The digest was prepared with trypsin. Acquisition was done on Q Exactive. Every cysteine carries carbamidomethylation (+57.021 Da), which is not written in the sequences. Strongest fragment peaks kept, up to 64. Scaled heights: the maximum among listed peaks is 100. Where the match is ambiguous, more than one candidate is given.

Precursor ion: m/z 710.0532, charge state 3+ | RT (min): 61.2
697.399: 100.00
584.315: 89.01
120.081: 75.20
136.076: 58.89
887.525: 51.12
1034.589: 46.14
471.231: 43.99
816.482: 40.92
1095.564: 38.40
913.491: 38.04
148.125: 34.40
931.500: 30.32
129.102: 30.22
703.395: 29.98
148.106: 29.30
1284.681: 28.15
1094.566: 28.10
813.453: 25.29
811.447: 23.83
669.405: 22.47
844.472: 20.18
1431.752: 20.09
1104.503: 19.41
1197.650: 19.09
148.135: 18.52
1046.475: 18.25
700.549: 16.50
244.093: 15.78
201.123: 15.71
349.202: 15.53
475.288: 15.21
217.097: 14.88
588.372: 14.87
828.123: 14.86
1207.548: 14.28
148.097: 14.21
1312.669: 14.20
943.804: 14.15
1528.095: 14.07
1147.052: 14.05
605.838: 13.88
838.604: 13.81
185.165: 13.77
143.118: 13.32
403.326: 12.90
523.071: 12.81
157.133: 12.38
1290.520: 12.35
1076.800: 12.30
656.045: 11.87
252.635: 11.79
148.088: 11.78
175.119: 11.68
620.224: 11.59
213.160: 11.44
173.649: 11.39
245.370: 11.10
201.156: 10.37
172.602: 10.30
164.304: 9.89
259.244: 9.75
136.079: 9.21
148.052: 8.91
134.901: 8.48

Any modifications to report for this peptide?
No, none.

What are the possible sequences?
RAGADLIFSYFALDLAEKK [very high]

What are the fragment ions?
120.08 = F immonium | 129.10 = y1-H2O+ | 136.08 = Y immonium | 244.09 = internal GAD | 349.20 = b7++ | 471.23 = b5+ | 475.29 = y4+ | 584.32 = b6+ | 588.37 = y5+ | 669.41 = a7+ | 697.40 = b7+ | 703.40 = y6+ | 816.48 = y7+ | 844.47 = b8+ | 887.53 = y8+ | 913.49 = b9-H2O+ | 931.50 = b9+ | 1034.59 = y9+ | 1094.57 = b10+ | 1095.56 = b10+ M+1 | 1197.65 = y10+ | 1284.68 = y11+ | 1312.67 = b12+ | 1431.75 = y12+

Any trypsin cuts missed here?
Cleavage did not occur after R1 and K18; the total is 2.

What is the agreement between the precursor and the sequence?
m/z (calc) = 710.0528; error = +0.6 ppm.

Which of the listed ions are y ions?
y4, y5, y6, y7, y8, y9, y10, y11 and y12.

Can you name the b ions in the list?
b5, b6, b7, b8, b9, b10 and b12.